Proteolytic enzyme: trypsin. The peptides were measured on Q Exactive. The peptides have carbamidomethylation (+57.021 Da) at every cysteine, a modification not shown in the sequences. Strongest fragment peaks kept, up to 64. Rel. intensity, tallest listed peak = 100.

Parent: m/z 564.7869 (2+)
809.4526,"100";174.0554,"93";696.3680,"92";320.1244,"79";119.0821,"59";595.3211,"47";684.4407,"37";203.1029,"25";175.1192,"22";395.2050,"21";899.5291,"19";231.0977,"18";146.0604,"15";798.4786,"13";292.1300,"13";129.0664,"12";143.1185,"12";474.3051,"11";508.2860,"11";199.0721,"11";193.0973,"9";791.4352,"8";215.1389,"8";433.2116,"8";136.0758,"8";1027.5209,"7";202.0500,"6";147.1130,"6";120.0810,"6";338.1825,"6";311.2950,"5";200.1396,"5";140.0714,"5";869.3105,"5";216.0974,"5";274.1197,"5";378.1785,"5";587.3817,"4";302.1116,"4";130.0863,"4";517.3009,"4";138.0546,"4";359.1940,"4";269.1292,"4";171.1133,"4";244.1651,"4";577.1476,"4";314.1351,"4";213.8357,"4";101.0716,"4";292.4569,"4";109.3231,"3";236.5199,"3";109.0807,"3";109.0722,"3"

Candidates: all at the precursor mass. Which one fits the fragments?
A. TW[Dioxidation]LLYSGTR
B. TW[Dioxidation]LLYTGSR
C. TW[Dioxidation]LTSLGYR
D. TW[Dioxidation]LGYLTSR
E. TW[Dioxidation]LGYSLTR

Answer: C (TW[Dioxidation]LTSLGYR). Counting the matched b and y ions gives 6 for A, 6 for B, 10 for C, 6 for D and 6 for E.

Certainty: high
Labelled peaks: y7+ (809.4526), y6+ (696.3680), b2+ (320.1244), y5+ (595.3211), y1+ (175.1192), y3+ (395.2050), a2+ (292.1300), int. LG-CO (143.1185), y4+ (508.2860), y7-H2O+ (791.4352), int. LT (215.1389), b3+ (433.2116), immonium Y (136.0758), y8+ (1027.5209), y2+ (338.1825), y3-NH3+ (378.1785), b2-H2O+ (302.1116), int. TSLG (359.1940), int. LG (171.1133)